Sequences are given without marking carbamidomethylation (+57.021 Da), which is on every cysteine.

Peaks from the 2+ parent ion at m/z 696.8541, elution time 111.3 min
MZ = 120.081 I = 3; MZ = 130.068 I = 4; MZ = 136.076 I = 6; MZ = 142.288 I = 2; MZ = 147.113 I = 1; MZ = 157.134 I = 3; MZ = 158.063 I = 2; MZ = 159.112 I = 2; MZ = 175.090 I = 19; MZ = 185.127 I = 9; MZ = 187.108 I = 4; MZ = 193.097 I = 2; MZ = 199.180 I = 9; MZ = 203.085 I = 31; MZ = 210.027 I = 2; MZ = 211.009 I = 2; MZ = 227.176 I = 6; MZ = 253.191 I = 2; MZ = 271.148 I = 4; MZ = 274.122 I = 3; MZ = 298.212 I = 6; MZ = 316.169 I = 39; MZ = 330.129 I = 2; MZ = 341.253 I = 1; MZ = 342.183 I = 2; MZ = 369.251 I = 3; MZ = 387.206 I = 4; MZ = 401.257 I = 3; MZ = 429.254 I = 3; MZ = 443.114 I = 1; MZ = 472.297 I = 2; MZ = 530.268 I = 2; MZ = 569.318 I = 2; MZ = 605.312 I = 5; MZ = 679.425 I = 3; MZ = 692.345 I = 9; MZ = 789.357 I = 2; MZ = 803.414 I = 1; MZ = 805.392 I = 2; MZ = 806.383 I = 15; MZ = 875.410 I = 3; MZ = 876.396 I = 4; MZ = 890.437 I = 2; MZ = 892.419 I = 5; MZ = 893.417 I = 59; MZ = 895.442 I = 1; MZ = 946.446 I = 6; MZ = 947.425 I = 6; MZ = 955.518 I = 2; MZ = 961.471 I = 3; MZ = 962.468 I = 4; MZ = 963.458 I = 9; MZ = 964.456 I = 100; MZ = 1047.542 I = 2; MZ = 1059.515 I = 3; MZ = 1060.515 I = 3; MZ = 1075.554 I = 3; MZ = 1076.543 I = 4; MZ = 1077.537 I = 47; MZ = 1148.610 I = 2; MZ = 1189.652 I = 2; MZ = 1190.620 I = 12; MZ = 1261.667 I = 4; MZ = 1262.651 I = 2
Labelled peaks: y1+ (185.13), y2+ (298.21), y4+ (605.31), y5+ (692.35), y6+ (806.38), y7+ (893.42), y8+ (964.46), y9+ (1077.54), y10+ (1190.62), y11+ (1261.67), b2+ (203.09), b3+ (316.17), b4+ (429.25), y6-NH3+ (789.36), y7-H2O+ (875.41), y7-NH3+ (876.40), y8-H2O+ (946.45), y8-NH3+ (947.43), y9-NH3+ (1060.52), y9-H2O++ (530.27), b6-H2O+ (569.32), a2+ (175.09), a4+ (401.26), LL-CO internal (199.18), LL internal (227.18), ALLA internal (369.25), immonium F (120.08)
ID: MALLASNSCFIR[+10.0083]
Chance of being right: 99%
PTMs: a heavy SILAC label on R12
Formula: C53[13C]6H99N13[15N]4O17S2
Mass error: +0.5 ppm
Matched intensity: 81%
Bonds covered: 10 of 11
Source protein: Protein FRG1 (FRG1, Q14331)
Taxon: Homo sapiens
Measured neutral mass: 1391.694 Da

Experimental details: The origin of the sample is Homo sapiens. Conditions of this sample: strain: HEK293T; material: cells; extract: FLAG pull-down of PP7-tagged RNA. For digestion, trypsin was used. The fragmentation method was HCD, and the measurements were made on Orbitrap Fusion.